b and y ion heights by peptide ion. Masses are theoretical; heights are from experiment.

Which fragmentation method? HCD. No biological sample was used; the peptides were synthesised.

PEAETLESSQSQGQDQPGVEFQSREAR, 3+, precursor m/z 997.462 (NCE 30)
175.119 6 y1
227.103 100 b2
246.156 16 y2
298.140 65 b3
309.670 1 y5++
373.699 4 y6++
427.182 58 b4
447.233 9 y7++
511.754 13 y8++
528.230 26 b5
589.799 6 y10++
638.326 57 y11++
641.314 14 b6
702.355 70 y12++
759.868 9 y13++
770.357 17 b7
823.898 6 y14++
852.408 25 y15++
857.389 6 b8
893.459 6 y7
916.438 16 y16++
944.421 1 b9
959.954 33 y17++
1023.983 17 y18++
1067.499 39 y19++
1111.015 97 y20++
1175.536 94 y21++
1232.078 57 y22++
1275.644 6 y11
1282.602 78 y23++
1287.570 1 b12
1347.124 29 y24++
1382.642 85 y25++
1403.703 20 y12
1447.163 28 y26++
1587.677 1 b15

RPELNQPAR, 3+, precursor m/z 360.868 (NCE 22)
172.108 12 y3++
175.119 13 y1
246.156 17 y2
248.648 1 b4++
254.161 36 b2
305.669 13 b5++
343.209 100 y3
369.698 8 b6++
383.204 40 b3
471.267 9 y4
496.288 30 b4
585.310 4 y5
610.331 34 b5
738.389 4 b6

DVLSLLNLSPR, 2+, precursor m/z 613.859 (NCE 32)
175.119 4 y1
215.103 60 b2
272.172 19 y2
328.187 18 b3
359.204 33 y3
406.753 2 y7++
415.219 14 b4
472.288 13 y4
506.811 2 y9++
528.303 4 b5
586.331 57 y5
641.387 2 b6
699.415 76 y6
755.430 1 b7
812.499 37 y7
868.514 3 b8
899.531 100 y8
1012.615 37 y9

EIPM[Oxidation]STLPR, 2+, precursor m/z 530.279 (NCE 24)
243.134 4 b2
272.172 2 y2
409.215 100 y7++
573.336 2 y5
817.424 13 y7

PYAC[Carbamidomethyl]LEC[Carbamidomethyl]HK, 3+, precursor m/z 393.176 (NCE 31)
147.113 28 y1
222.605 14 y3++
261.123 83 b2
284.172 70 y2
332.160 100 b3
343.668 2 y5++
423.683 69 y6++
444.202 99 y3
459.202 45 y7++
492.191 99 b4
540.734 22 y8++
573.245 99 y4
605.275 9 b5
686.329 94 y5
846.360 85 y6
917.397 50 y7

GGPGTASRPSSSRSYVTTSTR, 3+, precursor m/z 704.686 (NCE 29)
175.119 67 y1
599.800 67 b13++
684.342 33 b8
714.857 100 y13++
914.458 67 y8
969.469 33 b20++

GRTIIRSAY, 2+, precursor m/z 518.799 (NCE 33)
182.081 86 y1
214.130 41 b2
253.118 23 y2
271.176 1 b5++
315.178 12 b3
340.150 4 y3
349.227 69 b6++
361.713 4 y6++
392.743 34 b7++
412.237 3 y7++
428.262 67 b4
490.288 11 y8++
496.251 28 y4
541.346 39 b5
609.336 63 y5
722.420 45 y6
823.467 100 y7

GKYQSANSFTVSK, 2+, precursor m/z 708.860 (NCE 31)
147.113 21 y1
186.124 86 b2
234.145 65 y2
333.213 18 y3
349.187 36 b3
434.261 27 y4
477.246 15 b4
581.329 7 y5
635.315 6 b6
668.361 16 y6
680.349 9 y12++
782.404 21 y7
853.441 32 y8
940.473 100 y9
1068.532 47 y10
1084.506 7 b10
1183.574 12 b11
1231.595 72 y11

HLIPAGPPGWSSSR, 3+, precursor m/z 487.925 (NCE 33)
175.119 3 y1
231.147 3 b4++
251.150 20 b2
295.176 2 b6++
349.183 4 y3
364.234 38 b3
388.688 9 y7++
436.215 15 y4
437.214 22 y8++
532.324 2 b5
589.346 55 b6
622.294 8 y5
679.316 20 y6
776.369 100 y7
840.473 4 b9
873.421 1 y8

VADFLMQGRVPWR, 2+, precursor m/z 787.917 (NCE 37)
171.113 14 b2
175.119 51 y1
286.140 51 b3
361.198 1 y2
385.725 3 y6++
433.208 10 b4
449.754 3 y7++
458.251 35 y3
515.274 7 y8++
546.292 8 b5
557.319 15 y4
571.816 7 y9++
645.350 100 y10++
677.333 4 b6
702.864 9 y11++
738.382 7 y12++
770.442 6 y6
898.501 3 y7
1018.514 15 b9
1029.541 5 y8
1117.582 5 b10
1400.714 5 b12

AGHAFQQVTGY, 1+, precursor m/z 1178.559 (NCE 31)
266.125 60 b3
337.162 100 b4
484.230 88 b5
612.289 84 b6
740.347 95 b7
839.416 77 b8
940.464 20 b9
997.485 12 b10
1050.500 9 y9

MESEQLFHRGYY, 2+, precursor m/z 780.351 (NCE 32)
182.081 5 y1
261.090 45 b2
345.145 24 y2
348.122 19 b3
421.701 4 y6++
477.165 9 b4
478.243 3 y7++
542.272 6 y8++
558.267 39 y4
579.772 8 b9++
606.793 7 y9++
608.282 13 b10++
650.309 30 y10++
689.814 13 b11++
695.326 62 y5
714.831 13 y11++
718.308 5 b6
842.394 100 y6
955.478 58 y7
1002.435 4 b8
1083.537 36 y8
1212.580 13 y9
1299.612 26 y10
1428.654 5 y11